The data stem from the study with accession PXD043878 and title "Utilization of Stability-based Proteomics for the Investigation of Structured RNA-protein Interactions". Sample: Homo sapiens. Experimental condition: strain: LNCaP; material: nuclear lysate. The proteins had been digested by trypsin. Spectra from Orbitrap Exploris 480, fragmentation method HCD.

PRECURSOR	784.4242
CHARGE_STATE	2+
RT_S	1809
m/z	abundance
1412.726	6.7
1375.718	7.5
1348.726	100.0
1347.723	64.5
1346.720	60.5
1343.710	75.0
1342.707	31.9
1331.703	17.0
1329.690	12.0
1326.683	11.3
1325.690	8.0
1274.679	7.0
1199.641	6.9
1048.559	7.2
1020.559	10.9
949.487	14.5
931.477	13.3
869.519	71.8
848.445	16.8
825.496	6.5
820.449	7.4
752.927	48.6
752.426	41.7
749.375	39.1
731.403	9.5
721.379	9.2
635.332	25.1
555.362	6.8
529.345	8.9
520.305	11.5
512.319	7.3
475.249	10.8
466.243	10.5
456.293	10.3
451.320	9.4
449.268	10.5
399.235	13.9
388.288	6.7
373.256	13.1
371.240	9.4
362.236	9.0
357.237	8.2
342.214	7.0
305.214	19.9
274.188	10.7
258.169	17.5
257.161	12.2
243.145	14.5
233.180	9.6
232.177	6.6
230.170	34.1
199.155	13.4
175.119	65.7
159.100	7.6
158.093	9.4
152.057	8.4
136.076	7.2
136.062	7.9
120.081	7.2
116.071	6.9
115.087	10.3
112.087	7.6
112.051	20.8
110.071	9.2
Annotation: 869.519 y(8)-CH4SO, 175.119 y(1), 752.927 precursor-CH4SO^2 13C, 752.426 precursor-CH4SO^2, 749.375 b(5), 635.332 b(4), 305.214 whole tag, 848.445 b(6), 949.487 b(7), 931.477 b(7)-H2O, 373.256 y(3), 257.161 y(2)-NH3, 520.305 b(3), 1020.559 a(8), 274.188 y(2), 449.268 b(2), 456.293 y(4)-CH4SO, 158.093 y(1)-NH3, 721.379 a(5), 362.236 b(1), 112.087 immonium R-NH3, 1375.718 b(11)-H2O, 820.449 a(6), 1048.559 b(8), 555.362 y(5)-CH4SO
Proposed peptide: (tmtpro)-GSADNVTVM(ox)VVR
Est. probability: 99%
PTMs: a TMTpro tag on the N-terminus and oxidation on M9 | Precursor error: -1.4 ppm | Bonds covered: 11 of 11 | Protein: Integrin-linked kinase-associated serine/threonine phosphatase 2C (ILKAP, Q9H0C8) | Residues: 378-389 | Organism: Homo sapiens | Neutral mass: 1566.834 Da